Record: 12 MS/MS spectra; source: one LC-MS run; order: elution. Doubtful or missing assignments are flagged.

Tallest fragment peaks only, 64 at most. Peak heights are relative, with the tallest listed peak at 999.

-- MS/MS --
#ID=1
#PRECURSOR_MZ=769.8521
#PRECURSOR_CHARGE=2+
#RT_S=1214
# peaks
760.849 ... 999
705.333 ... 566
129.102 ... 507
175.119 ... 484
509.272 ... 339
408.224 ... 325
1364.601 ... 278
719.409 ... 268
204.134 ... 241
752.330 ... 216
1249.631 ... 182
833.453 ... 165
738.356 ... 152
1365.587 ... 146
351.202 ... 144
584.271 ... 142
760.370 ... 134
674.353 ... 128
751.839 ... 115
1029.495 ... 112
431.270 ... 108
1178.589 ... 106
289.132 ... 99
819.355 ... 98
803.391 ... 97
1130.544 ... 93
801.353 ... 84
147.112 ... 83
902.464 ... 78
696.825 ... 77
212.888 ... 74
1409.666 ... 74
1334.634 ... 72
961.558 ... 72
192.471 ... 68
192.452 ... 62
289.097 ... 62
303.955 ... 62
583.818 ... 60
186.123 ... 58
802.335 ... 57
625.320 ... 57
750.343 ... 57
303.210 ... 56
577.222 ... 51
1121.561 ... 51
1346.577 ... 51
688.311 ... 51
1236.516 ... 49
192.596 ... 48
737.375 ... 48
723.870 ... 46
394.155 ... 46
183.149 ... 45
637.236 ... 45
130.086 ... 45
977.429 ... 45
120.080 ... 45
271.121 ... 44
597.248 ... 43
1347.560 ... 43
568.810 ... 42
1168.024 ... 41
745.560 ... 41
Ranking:
1) ELENEVENEQKR with a sodium ion in place of a proton (+21.982 Da) (unlocalised), probability 90%
Fragment matches:
175.119: y1
303.210: y2
394.155: b3
431.270: y3
637.236: b5
674.353: y5
696.825: y11-17^2
705.333: y11^2
760.849: precursor-18^2
803.391: y6
902.464: y7
1236.516: b10
1346.577: b11-18
1347.560: b11-17
1364.601: b11
1409.666: y11

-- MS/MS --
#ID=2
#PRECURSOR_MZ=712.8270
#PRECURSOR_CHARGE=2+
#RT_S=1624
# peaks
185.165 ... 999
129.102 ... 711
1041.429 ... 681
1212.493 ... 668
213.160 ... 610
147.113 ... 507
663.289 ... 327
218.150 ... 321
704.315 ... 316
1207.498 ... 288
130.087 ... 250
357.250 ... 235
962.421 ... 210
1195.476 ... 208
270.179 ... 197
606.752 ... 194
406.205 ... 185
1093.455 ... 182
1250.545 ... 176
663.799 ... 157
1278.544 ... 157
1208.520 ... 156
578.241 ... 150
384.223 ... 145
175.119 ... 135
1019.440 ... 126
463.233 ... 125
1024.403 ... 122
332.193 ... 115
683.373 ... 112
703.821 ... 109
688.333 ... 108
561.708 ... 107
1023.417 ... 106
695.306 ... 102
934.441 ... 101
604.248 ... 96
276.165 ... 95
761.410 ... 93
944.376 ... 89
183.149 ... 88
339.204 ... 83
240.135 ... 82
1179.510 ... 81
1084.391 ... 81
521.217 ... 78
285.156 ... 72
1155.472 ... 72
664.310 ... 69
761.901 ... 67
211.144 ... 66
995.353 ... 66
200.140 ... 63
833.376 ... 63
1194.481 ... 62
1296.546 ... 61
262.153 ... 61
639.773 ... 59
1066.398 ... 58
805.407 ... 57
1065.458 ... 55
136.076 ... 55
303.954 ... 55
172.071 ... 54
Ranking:
1) VLGNPSNEEMNAK with a sodium ion in place of a proton (+21.982 Da) (unlocalised), probability 90%
Fragment matches:
129.102: y1-18
130.087: y1-17
147.113: y1
172.071: int. GN
185.165: a2
200.140: y2-18
213.160: b2
218.150: y2
270.179: b3
285.156: int. LGN
332.193: y3
384.223: b4
463.233: y4
521.217: y9^2
578.241: y10^2
606.752: y11^2
663.289: y12^2
703.821: precursor-18^2
704.315: precursor-17^2
833.376: b8
944.376: y8
962.421: b9
1023.417: y9-18
1024.403: y9-17
1041.429: y9
1065.458: a10
1093.455: b10
1155.472: y10
1179.510: a11
1194.481: y11-18
1195.476: y11-17
1207.498: b11
1212.493: y11
1250.545: a12
1278.544: b12

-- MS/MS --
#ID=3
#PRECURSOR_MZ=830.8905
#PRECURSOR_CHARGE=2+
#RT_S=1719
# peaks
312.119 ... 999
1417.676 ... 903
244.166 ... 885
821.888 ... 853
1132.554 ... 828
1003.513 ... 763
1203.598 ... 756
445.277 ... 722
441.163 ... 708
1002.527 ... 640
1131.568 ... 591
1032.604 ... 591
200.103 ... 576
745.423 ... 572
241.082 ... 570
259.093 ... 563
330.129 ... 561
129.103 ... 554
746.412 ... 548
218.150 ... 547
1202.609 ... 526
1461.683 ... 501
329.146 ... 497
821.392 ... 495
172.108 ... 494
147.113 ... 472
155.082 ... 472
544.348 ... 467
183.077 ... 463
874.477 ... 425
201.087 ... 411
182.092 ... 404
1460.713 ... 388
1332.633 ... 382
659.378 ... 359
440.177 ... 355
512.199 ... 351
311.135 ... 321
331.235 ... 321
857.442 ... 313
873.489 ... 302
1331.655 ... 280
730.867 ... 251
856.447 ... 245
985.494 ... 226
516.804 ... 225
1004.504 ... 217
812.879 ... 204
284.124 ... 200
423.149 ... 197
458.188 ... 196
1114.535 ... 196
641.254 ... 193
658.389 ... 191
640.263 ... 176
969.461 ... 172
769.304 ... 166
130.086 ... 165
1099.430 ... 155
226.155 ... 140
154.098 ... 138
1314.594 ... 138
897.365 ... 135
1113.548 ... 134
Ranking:
1) QAEEAEEQSNVNLAK as its M+1 isotope, probability 50%
2) QAEEAEEQSN[Deamidated]VNLAK, probability 35%
Fragment matches under the best match:
129.103: y1-18
130.086: y1-17
147.113: y1
172.108: a2
182.092: b2-18
183.077: b2-17
200.103: b2
201.087: int. AE
218.150: y2
241.082: int. EE-18
259.093: int. EE
311.135: b3-18
312.119: b3-17
329.146: b3
330.129: int. AEE
331.235: y3
440.177: b4-18
441.163: b4-17
445.277: y4
458.188: b4
512.199: b5-17
544.348: y5
640.263: b6-18
658.389: y6
745.423: y7
769.304: b7-18
821.392: precursor-18^2
821.888: precursor-17^2
856.447: y8-17
873.489: y8
897.365: b8-18
985.494: y9-17
1002.527: y9
1099.430: b10-17
1113.548: y10-18
1114.535: y10-17
1131.568: y10
1202.609: y11
1331.655: y12

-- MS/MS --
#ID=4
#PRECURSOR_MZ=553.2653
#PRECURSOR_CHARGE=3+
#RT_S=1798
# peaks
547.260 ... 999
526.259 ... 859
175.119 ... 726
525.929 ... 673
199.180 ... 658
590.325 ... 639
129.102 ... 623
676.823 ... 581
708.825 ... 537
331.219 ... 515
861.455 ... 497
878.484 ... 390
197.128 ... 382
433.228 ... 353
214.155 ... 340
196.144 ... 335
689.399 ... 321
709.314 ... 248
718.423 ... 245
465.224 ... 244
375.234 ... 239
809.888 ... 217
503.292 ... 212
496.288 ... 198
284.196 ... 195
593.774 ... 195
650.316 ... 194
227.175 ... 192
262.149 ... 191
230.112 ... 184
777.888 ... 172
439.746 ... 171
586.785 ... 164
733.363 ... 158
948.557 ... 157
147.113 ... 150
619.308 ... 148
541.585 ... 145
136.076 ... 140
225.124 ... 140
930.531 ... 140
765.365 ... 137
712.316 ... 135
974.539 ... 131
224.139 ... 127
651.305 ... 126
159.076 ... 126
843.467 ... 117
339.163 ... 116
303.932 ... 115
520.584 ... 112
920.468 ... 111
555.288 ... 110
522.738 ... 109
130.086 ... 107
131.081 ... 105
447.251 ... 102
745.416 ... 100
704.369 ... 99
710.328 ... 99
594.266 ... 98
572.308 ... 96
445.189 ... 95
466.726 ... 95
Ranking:
1) QLDEKDAM[Oxidation]VSQLSR + a sodium ion in place of a proton (+21.982 Da) (site open), probability 90%
Fragment matches:
175.119: y1
214.155: a2
224.139: b2-18
225.124: b2-17
262.149: y2
339.163: b3-18
375.234: y3
503.292: y4
522.738: y9^2
547.260: precursor-18^3
572.308: y5-18
586.785: y10^2
590.325: y5
619.308: y11-64^2
651.305: y11^2
676.823: y12-64^2
689.399: y6
708.825: y12^2
733.363: y13-64^2
765.365: y13^2
843.467: y8-64

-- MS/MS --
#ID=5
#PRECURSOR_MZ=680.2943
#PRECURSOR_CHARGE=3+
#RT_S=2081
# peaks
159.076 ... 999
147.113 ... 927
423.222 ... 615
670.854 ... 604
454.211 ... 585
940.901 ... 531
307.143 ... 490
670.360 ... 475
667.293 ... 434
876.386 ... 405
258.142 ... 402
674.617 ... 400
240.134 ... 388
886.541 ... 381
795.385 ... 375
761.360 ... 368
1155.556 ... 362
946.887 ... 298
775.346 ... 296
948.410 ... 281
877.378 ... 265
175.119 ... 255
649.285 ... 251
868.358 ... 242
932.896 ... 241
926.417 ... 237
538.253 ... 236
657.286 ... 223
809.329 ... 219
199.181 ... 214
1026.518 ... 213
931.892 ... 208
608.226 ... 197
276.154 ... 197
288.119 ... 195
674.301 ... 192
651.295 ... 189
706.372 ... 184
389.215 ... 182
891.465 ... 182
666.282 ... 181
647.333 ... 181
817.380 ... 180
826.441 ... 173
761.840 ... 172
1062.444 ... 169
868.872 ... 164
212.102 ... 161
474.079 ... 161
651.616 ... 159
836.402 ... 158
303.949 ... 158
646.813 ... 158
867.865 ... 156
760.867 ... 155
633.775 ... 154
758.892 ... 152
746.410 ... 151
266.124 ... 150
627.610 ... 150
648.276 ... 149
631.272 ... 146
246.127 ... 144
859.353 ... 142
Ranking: no confident match

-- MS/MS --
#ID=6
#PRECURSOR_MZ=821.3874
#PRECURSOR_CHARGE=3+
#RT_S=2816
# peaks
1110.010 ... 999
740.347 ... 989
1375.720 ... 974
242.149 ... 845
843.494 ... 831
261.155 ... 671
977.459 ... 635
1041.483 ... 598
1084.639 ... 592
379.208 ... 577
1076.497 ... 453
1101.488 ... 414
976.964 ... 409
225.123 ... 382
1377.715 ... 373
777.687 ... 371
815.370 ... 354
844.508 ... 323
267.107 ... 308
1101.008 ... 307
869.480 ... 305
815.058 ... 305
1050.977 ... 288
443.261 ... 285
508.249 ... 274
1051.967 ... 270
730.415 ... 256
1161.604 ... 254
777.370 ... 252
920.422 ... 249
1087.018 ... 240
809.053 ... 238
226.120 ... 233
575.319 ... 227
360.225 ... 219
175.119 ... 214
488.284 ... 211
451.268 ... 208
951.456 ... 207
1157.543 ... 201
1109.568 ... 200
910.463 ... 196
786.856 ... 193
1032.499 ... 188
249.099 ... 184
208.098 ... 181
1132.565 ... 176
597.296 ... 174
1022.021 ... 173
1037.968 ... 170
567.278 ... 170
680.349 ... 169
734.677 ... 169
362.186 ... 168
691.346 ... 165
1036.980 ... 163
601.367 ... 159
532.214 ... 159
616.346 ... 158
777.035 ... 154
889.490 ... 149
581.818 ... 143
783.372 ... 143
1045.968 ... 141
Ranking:
1) IQHELEEAEERADIAESQVNK and an aluminium ion in place of three protons (+23.958 Da), position not fixed by the fragments, probability 20%
2) LQHELEEAEERADIAESQVNK with an aluminium ion in place of three protons (+23.958 Da); the site is not settled, probability 20%
Fragment matches under the best match:
225.123: b2-17
242.149: b2
261.155: y2
360.225: y3
362.186: b3-17
379.208: b3
488.284: y4
508.249: b4
575.319: y5
680.349: y12^2
815.370: precursor-18^3
1051.967: b18^2
1101.488: b19^2

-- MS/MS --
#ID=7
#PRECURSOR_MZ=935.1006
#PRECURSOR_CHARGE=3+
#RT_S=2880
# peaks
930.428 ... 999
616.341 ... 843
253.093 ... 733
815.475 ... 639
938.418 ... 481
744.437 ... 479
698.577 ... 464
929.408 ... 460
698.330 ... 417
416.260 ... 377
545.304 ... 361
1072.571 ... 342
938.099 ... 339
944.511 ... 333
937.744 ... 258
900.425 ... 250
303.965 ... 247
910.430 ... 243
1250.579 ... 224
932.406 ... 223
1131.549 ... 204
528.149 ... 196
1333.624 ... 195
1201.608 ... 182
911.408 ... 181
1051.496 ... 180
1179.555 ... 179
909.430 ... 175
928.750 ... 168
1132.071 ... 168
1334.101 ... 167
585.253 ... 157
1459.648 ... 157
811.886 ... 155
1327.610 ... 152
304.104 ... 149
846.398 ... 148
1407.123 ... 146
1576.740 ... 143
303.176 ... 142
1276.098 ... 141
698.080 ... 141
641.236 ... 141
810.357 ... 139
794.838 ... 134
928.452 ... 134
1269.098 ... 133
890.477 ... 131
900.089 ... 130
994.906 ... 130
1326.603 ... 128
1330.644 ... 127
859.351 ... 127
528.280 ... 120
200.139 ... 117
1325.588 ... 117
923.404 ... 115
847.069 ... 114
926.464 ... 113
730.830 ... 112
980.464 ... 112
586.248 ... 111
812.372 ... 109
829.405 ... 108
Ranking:
1) HDC[Carbamidomethyl]DLLRE[Methyl]QYEEEQEAKAELQR, probability 45%
2) HDC[Carbamidomethyl]DLLR[Methyl]EQYEEEQEAKAELQR, probability 30%
3) HDC[Carbamidomethyl]DLLREQYE[Methyl]EEQEAKAELQR, probability 5%
Fragment matches under the best match:
253.093: b2
303.176: y2
416.260: y3
528.149: b4
528.280: y4-17
545.304: y4
616.341: y5
641.236: b5
744.437: y6
811.886: y13^2
815.475: y7
910.430: b7
944.511: y8
994.906: b15^2
1072.571: y9
1201.608: y10
1276.098: y20^2
1326.603: b10-18
1327.610: b10-18 isotope
1330.644: y11
1333.624: y21^2

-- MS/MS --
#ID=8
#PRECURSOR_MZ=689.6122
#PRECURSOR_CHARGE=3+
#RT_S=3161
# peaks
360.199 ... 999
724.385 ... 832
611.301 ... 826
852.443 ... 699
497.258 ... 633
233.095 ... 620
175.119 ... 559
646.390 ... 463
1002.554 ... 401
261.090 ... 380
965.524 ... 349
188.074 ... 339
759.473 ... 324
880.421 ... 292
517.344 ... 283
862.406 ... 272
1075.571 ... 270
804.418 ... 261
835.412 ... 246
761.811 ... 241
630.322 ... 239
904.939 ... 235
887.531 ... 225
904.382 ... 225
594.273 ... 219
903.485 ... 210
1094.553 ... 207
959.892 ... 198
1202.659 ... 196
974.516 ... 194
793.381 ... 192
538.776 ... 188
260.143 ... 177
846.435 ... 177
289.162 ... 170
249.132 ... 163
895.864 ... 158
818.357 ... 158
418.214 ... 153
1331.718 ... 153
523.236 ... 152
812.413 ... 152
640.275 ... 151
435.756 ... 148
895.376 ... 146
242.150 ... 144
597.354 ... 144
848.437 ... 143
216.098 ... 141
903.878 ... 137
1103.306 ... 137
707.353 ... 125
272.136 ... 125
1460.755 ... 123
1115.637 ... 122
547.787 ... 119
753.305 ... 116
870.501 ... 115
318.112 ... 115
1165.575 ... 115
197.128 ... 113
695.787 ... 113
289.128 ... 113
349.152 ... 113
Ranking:
1) MEGDLNEMEIQLNHANR and an iron(III) ion in place of three protons (+52.911 Da), position not fixed by the fragments, probability 90%
Fragment matches:
175.119: y1
233.095: a2
242.150: int. IQ
249.132: y4^2
261.090: b2
272.136: y2-17
289.162: y2
318.112: b3
360.199: y3
418.214: y7-17^2
497.258: y4
547.787: y9^2
594.273: y5-17
611.301: y5
707.353: y6-17
724.385: y6
835.412: y7-17
852.443: y7
903.878: y15^2
904.382: y15^2 isotope
965.524: y8

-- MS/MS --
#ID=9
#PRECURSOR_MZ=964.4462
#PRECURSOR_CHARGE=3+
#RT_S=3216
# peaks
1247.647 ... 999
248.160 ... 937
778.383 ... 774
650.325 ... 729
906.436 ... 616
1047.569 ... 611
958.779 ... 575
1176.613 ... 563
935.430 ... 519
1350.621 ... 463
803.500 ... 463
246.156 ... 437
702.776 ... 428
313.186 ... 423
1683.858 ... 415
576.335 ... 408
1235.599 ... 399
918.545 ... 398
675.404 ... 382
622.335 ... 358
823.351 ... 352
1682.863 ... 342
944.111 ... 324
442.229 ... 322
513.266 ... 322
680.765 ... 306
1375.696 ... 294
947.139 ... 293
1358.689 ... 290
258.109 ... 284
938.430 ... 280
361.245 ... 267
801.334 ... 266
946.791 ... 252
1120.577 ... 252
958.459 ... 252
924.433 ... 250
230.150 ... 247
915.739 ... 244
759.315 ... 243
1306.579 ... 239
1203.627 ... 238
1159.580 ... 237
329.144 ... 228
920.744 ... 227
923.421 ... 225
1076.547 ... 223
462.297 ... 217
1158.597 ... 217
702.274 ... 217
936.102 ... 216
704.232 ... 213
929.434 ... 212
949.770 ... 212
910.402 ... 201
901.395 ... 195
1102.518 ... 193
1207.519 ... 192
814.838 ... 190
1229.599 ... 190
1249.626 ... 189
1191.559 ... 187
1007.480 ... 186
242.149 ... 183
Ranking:
1) ALQEAHQQTLDDLQAEEDKVNTLTK and an iron(III) ion in place of three protons (+52.911 Da), position not fixed by the fragments, probability 90%
Fragment matches:
230.150: y2-18
242.149: int. LQ
248.160: y2
258.109: int. QE
313.186: b3
329.144: int. QEA
361.245: y3
442.229: b4
462.297: y4
513.266: b5
576.335: y5
622.335: a6
650.325: b6
675.404: y6
702.274: b12^2
778.383: b7
803.500: y7
906.436: b8
958.779: precursor-17^3
1007.480: b9
1047.569: y9
1120.577: b10
1158.597: y10-18
1159.580: y10-17
1176.613: y10
1247.647: y11
1358.689: y12-17
1375.696: y12

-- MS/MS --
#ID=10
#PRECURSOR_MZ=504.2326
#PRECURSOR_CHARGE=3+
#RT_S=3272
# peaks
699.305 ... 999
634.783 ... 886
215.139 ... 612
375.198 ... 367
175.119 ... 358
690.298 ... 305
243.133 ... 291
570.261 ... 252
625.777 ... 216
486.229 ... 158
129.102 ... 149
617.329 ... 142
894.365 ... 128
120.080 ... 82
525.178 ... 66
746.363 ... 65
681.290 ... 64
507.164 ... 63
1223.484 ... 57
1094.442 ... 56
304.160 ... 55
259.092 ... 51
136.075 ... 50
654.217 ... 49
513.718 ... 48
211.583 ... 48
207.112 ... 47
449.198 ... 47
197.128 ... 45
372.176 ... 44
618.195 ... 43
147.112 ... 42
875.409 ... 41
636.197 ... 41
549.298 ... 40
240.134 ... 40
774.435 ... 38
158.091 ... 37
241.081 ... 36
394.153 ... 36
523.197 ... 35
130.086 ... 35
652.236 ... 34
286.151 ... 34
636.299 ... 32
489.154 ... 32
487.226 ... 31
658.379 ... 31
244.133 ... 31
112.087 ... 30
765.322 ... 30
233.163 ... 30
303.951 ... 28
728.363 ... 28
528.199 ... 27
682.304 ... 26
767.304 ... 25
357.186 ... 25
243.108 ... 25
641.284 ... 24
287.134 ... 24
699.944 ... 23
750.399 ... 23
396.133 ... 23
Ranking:
1) IEELEEEIEAER and a sodium ion in place of a proton (+21.982 Da), position not fixed by the fragments, probability 45%
2) IEELEEELEAER with a sodium ion in place of a proton (+21.982 Da) (unlocalised), probability 45%
Fragment matches under the best match:
112.087: Imm-R-17
158.091: y1-17
175.119: y1
215.139: a2
241.081: int. EE-18
243.133: b2
259.092: int. EE
286.151: y2-18
287.134: y2-17
304.160: y2
357.186: y3-18
372.176: b3
375.198: y3
449.198: y7^2
486.229: y4-18
513.718: y8^2
523.197: int. ELEE[Cation:Na]
570.261: y9^2
617.329: y5
625.777: y10-18^2
634.783: y10^2
690.298: y11-18^2
699.305: y11^2
728.363: y6-18
746.363: y6
765.322: b6
894.365: b7

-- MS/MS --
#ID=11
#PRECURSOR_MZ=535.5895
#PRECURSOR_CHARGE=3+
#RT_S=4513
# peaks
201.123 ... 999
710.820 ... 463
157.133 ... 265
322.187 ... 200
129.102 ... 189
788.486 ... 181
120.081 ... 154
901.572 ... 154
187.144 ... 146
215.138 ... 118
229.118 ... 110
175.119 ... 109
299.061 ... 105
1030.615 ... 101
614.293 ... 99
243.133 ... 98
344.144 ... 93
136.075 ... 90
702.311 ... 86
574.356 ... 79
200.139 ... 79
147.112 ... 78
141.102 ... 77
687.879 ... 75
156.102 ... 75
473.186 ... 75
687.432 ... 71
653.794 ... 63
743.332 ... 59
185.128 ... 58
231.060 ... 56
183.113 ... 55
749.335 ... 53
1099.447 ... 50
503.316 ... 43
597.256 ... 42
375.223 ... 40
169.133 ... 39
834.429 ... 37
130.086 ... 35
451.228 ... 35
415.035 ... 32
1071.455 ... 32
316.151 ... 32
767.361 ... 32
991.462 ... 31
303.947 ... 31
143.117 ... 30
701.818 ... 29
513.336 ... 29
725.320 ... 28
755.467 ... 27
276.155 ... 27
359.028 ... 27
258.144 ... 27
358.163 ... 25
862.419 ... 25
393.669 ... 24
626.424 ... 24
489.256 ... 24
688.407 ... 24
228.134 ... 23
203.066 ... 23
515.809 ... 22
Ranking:
1) ALNLEEGIEYEFR + a sodium ion in place of a proton (+21.982 Da) (site open), probability 90%
Fragment matches:
120.081: Imm-F
136.075: Imm-Y
157.133: a2
175.119: y1
185.128: b2
322.187: y2
451.228: y3
597.256: y9^2
614.293: y4
653.794: y10^2
701.818: y11-18^2
702.311: y11-17^2
710.820: y11^2
725.320: y5-18
743.332: y5
749.335: b7
767.361: y12^2
834.429: a8
862.419: b8
991.462: b9

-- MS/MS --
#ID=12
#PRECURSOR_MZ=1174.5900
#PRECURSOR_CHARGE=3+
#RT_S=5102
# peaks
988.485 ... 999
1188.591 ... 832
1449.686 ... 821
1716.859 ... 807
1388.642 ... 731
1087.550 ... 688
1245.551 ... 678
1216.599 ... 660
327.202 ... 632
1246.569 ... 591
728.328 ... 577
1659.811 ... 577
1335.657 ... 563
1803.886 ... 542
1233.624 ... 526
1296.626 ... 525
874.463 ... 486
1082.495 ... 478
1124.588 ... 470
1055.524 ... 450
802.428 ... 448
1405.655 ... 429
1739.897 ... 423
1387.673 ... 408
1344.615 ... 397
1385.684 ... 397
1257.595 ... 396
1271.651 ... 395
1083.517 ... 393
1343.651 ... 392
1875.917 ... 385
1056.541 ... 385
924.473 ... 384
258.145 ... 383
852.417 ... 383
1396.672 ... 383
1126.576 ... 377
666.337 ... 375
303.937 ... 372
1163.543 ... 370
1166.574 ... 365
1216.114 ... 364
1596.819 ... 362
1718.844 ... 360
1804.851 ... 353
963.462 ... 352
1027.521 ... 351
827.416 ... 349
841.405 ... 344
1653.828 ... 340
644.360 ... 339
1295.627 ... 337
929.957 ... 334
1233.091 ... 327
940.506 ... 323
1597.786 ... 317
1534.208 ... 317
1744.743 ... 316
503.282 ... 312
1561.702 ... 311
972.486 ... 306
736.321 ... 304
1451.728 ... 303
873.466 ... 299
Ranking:
1) LNVKNEELDAMMKEASGPINFTVFLTM[Oxidation]FGEK as its M+2 isotope, probability 90%
Fragment matches:
258.145: y2-18
327.202: b3
728.328: y6
827.416: b7
841.405: y7
924.473: y8-64
940.506: b8
988.485: y8
1055.524: b9
1087.550: y9
1124.588: y10-64
1126.576: b10
1166.574: b21^2
1188.591: y10
1233.091: y22^2
1257.595: b11
1335.657: y11
1387.673: b25-18^2
1388.642: b12
1449.686: y12
1716.859: b15
1739.897: y16-64
1803.886: b16

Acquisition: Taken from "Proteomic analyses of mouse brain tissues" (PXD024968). The sample comes from Mus musculus. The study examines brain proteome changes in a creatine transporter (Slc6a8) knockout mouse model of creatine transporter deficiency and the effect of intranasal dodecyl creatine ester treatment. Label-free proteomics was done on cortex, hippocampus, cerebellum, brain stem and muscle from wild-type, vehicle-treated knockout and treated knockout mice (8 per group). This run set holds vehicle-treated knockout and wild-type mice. Digestion: trypsin. The fragmentation method was HCD, and the measurements were made on Q Exactive HF.